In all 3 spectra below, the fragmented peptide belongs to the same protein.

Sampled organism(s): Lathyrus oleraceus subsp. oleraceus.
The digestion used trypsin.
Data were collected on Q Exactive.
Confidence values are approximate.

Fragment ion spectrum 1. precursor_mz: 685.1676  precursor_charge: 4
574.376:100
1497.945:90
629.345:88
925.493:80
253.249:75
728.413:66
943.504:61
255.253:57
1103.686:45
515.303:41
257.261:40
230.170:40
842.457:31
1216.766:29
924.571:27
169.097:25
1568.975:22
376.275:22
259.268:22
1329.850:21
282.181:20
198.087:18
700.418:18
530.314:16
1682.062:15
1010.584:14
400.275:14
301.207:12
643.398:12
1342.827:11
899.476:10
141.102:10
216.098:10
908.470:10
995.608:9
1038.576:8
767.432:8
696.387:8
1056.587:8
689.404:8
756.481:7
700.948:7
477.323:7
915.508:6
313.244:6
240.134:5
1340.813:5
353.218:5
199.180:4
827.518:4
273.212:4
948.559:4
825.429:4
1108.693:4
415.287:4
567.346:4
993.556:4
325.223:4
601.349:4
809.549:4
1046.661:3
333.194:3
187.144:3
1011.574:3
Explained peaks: 376.275 (y1), 477.323 (y2), 574.376 (y3), 689.404 (y4), 1046.661 (y5), 1103.686 (y6), 1216.766 (y7), 1329.850 (y8), 700.948 (y9(2+)), 1497.945 (y10), 1568.975 (y11), 1682.062 (y12), 301.207 (b1), 400.275 (b2), 515.303 (b3), 629.345 (b4), 728.413 (b5), 842.457 (b6), 943.504 (b7), 1056.587 (b8), 825.429 (b6-NH3), 925.493 (b7-H2O), 1038.576 (b8-H2O), 273.212 (a1), 601.349 (a4), 700.418 (a5), 915.508 (a7), 141.102 (AP-CO internal), 169.097 (AP internal), 198.087 (NT-H2O internal), 216.098 (NT internal), 240.134 (APA internal), 282.181 (IAP internal), 353.218 (IAPA internal), 415.287 (GK[TMT6plex] internal), 530.314 (GK[TMT6plex]D internal), 643.398 (IGK[TMT6plex]D internal), 809.549 (PALIGK[TMT6plex] internal), 230.170 (whole tag)
Interpretation: [TMT6plex]-AVDNVNTIIAPALIGK[TMT6plex]DPTK[TMT6plex] [99%]

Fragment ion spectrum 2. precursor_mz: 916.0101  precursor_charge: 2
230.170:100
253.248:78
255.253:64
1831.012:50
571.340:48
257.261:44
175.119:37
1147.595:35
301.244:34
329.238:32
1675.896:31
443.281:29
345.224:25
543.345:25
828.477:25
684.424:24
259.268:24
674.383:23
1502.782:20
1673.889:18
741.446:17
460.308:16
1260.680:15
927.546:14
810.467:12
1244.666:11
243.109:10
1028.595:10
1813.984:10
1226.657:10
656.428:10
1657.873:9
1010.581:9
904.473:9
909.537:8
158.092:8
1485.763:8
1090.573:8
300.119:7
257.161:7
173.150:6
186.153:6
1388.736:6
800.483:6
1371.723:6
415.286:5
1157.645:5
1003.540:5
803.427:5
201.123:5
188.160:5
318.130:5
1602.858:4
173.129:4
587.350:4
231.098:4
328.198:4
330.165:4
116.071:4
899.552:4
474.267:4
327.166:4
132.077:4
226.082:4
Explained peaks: 175.119 (y1), 345.224 (y3), 474.267 (y4), 587.350 (y5), 674.383 (y6), 803.427 (y7), 904.473 (y8), 1003.540 (y9), 1090.573 (y10), 1147.595 (y11), 1260.680 (y12), 1388.736 (y13), 1502.782 (y14), 329.238 (b1), 443.281 (b2), 571.340 (b3), 684.424 (b4), 741.446 (b5), 828.477 (b6), 927.546 (b7), 1028.595 (b8), 1157.645 (b9), 1244.666 (b10), 158.092 (y1-NH3), 257.161 (y2-NH3), 328.198 (y3-NH3), 1371.723 (y13-NH3), 1485.763 (y14-NH3), 810.467 (b6-H2O), 909.537 (b7-H2O), 1010.581 (b8-H2O), 1226.657 (b10-H2O), 301.244 (a1), 415.286 (a2), 543.345 (a3), 656.428 (a4), 800.483 (a6), 899.552 (a7), 1831.012 (precursor), 173.129 (VT-CO internal), 201.123 (VT internal), 231.098 (TE internal), 243.109 (NQ internal), 300.119 (TES-H2O internal), 318.130 (TES internal), 330.165 (VTE internal), 230.170 (whole tag)
Interpretation: [TMT6plex]-VNQIGSVTESIEAVR [99%]

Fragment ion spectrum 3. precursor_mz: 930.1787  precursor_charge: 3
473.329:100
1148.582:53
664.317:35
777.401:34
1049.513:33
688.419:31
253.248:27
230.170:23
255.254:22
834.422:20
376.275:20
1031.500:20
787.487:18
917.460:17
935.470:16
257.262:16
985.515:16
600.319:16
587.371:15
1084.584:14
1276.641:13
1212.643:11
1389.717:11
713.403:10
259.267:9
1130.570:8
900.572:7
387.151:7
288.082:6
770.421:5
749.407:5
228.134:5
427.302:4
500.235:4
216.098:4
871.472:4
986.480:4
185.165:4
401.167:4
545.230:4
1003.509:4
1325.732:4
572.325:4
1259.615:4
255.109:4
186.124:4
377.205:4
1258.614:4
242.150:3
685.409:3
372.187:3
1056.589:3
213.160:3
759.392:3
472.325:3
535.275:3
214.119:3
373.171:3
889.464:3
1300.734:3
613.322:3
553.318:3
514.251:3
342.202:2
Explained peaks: 376.275 (y1), 473.329 (y2), 587.371 (y3), 688.419 (y4), 787.487 (y5), 900.572 (y6), 1300.734 (y10), 377.205 (b1), 535.275 (b3), 664.317 (b4), 777.401 (b5), 834.422 (b6), 935.470 (b7), 1049.513 (b8), 1148.582 (b9), 1276.641 (b10), 1389.717 (b11), 600.319 (b4-CH4SO), 713.403 (b5-CH4SO), 759.392 (b5-H2O), 770.421 (b6-CH4SO), 871.472 (b7-CH4SO), 917.460 (b7-H2O), 985.515 (b8-CH4SO), 1031.500 (b8-H2O), 1084.584 (b9-CH4SO), 1130.570 (b9-H2O), 1212.643 (b10-CH4SO), 1259.615 (b10-NH3), 1325.732 (b11-CH4SO), 749.407 (a5), 185.165 (IV-CO internal), 186.124 (NV-CO internal), 213.160 (IV internal), 214.119 (NV internal), 216.098 (TN internal), 228.134 (VQ internal), 242.150 (QI internal), 288.082 (GDD internal), 342.202 (DLL internal), 372.187 (GTNV internal), 387.151 (VGDD internal), 401.167 (GDDL internal), 230.170 (whole tag)
Interpretation: [TMT6plex]-M[Oxidation]TGEIGTNVQIVGDDLLVTNPK[TMT6plex] [99%]

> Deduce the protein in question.
phosphopyruvate hydratase (KIW84_031434, A0A9D4XT24, Pisum sativum).

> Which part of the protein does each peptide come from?
AVDNVNTIIAPALIGKDPTK (66-85), MTGEIGTNVQIVGDDLLVTNPK (314-335), VNQIGSVTESIEAVR (353-367).

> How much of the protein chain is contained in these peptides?
The covered part amounts to 57 of 444 residues (13%).